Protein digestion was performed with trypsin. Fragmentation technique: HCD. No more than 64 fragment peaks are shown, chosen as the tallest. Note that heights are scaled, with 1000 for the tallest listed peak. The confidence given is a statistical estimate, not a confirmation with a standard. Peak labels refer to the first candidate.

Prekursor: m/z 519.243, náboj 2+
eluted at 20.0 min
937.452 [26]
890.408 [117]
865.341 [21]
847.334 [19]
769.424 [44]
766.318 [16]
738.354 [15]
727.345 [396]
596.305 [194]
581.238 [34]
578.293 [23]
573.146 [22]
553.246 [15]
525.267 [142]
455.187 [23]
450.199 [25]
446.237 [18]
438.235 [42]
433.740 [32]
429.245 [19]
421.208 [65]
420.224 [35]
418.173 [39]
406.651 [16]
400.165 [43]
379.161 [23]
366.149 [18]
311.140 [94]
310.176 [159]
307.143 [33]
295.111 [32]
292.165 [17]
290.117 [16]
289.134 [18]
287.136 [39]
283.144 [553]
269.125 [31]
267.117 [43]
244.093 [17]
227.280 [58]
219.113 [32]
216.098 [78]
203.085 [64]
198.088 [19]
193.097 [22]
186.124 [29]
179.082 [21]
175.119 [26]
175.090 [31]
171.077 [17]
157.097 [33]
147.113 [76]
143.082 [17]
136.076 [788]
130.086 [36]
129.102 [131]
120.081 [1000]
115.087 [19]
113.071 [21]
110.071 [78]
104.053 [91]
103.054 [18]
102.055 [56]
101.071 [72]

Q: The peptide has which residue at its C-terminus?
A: Lysine, i.e. K.

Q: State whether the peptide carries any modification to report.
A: Negative.

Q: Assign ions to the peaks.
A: 147.113 y1 | 310.176 y2 | 438.235 y3 | 525.267 y4 | 596.305 y5 | 727.345 y6 | 890.408 y7 | 311.140 b2 | 129.102 y1-H2O | 130.086 y1-NH3 | 292.165 y2-H2O | 420.224 y3-H2O | 421.208 y3-NH3 | 578.293 y5-H2O | 283.144 a2 | 175.090 int MA-CO | 198.088 int SQ-H2O | 203.085 int MA | 216.098 int SQ | 267.117 int YM-CO | 269.125 int ASQ-H2O | 287.136 int ASQ | 290.117 int MAS | 295.111 int YM | 366.149 int YMA | 379.161 int SQY | 418.173 int MASQ | 450.199 int ASQY | 101.071 Q immonium | 104.053 M immonium | 120.081 F immonium | 136.076 Y immonium

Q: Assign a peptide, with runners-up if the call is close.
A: FYMASQYK
Match confidence: confident, 99%

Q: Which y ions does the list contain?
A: y1, y2, y3, y4, y5, y6 and y7.